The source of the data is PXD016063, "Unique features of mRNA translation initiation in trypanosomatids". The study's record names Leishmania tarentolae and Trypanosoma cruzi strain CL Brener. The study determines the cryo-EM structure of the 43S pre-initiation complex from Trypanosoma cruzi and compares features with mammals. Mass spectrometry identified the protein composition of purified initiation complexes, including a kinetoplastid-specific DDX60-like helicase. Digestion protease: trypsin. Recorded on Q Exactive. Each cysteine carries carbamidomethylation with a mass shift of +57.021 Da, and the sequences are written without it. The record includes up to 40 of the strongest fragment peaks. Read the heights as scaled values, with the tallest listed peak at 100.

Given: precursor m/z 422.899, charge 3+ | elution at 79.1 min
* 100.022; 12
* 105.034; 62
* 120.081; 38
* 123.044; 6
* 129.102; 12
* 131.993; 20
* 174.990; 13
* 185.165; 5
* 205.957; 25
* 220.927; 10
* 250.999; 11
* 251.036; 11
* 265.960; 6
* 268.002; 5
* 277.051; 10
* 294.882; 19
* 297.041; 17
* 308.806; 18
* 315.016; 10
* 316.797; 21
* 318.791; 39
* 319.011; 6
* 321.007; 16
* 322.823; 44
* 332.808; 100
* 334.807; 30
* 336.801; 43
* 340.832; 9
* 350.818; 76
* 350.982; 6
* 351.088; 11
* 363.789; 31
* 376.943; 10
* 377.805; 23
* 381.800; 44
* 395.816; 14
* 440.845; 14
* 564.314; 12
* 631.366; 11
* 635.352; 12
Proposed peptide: QKDFLAFQAAK
ID confidence: 0.60
Identified fragments: 564.314 y5, 635.352 y6, 129.102 y1-H2O, 120.081 b2-H2O^2+